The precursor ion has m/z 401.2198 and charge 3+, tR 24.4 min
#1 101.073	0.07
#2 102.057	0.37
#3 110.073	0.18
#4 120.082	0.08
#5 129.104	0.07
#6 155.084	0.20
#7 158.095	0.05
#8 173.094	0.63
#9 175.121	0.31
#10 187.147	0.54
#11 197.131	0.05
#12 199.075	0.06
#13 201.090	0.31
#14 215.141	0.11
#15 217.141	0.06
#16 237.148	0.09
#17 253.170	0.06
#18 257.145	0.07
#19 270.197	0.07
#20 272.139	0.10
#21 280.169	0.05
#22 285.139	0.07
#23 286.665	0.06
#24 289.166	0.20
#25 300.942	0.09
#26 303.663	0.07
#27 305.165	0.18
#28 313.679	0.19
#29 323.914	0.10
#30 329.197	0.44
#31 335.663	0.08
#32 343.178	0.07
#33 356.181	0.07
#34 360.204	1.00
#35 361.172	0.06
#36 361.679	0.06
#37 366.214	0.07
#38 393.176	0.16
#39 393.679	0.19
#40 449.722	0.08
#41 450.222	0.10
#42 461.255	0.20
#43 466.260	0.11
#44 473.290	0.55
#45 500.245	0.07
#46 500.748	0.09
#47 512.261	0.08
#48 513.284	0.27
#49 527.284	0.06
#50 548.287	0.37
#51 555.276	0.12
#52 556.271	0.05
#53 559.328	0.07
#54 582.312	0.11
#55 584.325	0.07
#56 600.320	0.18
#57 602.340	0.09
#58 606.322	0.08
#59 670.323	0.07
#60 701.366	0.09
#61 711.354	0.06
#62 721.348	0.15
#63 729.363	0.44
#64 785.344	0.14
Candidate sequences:
- IRQDSELANR	confident, 99%
Modified residues: none
Monoisotopic mass: 1200.6211 Da
Mass error: +13.7 ppm
Share of listed intensity explained: 42%
Stretches of unproven order: I1-R2, Q3-D4
Labelled peaks: 101.073 [Imm-Q] | 102.057 [Imm-E] | 158.095 [y1-17] | 175.121 [y1] | 237.148 [y4^2] | 253.170 [b2-17] | 257.145 [b4^2] | 270.197 [b2] | 272.139 [y2-17] | 289.166 [y2] | 343.178 [y3-17] | 356.181 [b6-18^2] | 360.204 [y3] | 473.290 [y4] | 513.284 [b4] | 582.312 [b5-18] | 584.325 [y5-18] | 600.320 [b5] | 602.340 [y5] | 701.366 [a6] | 711.354 [b6-18] | 729.363 [b6]
Another precursor seems to contribute: AETLDGM(ox)HPGR, 3+, precursor 400.53. Ions: 201.090 [b2] | 329.197 [y3] | 466.260 [y4] | 670.323 [y6] | 785.344 [y7]

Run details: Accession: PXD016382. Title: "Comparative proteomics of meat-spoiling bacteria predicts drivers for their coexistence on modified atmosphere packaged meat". Sample conditions: material: bacterial cells; medium: meat simulation medium; time: exponential growth phase. The protein sample was treated with trypsin for digestion. Note that the data were acquired on Q Exactive HF-X with HCD fragmentation.